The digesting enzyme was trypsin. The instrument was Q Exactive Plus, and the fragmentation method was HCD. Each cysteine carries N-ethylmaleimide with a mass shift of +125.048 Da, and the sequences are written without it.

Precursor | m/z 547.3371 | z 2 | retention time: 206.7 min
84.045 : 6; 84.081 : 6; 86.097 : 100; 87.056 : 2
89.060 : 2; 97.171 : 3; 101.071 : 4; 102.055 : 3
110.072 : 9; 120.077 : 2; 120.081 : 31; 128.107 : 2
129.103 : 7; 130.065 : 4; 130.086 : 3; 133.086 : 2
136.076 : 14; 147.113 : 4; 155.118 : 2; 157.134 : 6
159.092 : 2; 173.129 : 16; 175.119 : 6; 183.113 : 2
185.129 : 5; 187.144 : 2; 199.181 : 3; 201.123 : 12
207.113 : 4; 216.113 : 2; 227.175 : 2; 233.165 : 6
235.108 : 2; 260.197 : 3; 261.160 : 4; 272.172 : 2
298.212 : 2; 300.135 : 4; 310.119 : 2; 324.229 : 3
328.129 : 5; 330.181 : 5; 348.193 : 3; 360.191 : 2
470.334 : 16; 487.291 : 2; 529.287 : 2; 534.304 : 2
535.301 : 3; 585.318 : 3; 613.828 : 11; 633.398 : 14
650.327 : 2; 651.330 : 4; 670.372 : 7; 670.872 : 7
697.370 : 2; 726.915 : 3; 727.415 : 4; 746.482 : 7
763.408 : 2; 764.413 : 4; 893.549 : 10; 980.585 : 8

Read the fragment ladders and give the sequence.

The precursor, m/z 547.3371 with charge state 2+, has neutral mass 1092.660 Da.

y ladder (C-terminus first), start = water + proton (19.018):
y1 147.113: +128.095 = K
y2 260.197: +113.084 = L/I
y4 470.334: +210.137 = perhaps L/I + P (order unknown)
y5 633.398: +163.064 = Y
y6 746.482: +113.084 = L/I
y7 893.549: +147.067 = F
y8 980.585: +87.036 = S
Last y ion to whole peptide (MH+): 113.08 = L/I

b series, reading in from the N-terminus, initial value a proton (1.007):
b2 201.123: +200.116 = perhaps L/I + S, or T + V (order unknown)
b3 348.193: +147.070 = F

Result: LSFLY[210.137 Da]LK, incomplete where a mass is shown. Read L as L or I.

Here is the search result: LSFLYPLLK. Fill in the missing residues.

210.137 = PL (calculated 210.137)
The whole peptide comes to 1092.658 Da, against 1092.660 measured.

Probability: 99%
Interpreted peaks: imm(L/I) 86.097, imm(F) 120.081, a2 173.129, y4 470.334, imm(Y) 136.076, y5 633.398, b2 201.123, y7 893.549, y8 980.585, y1-H2O 129.103, y6 746.482, int. FL-CO 233.165, imm(K-NH3) 84.081, b3-H2O 330.181, y1 147.113, int. FL 261.160, int. SF-CO 207.113, y1-NH3 130.086, y2 260.197, b3 348.193, int. LL-CO 199.181, int. PLL 324.229, int. LYPL 487.291, int. SF 235.108, b2-H2O 183.113, int. LL 227.175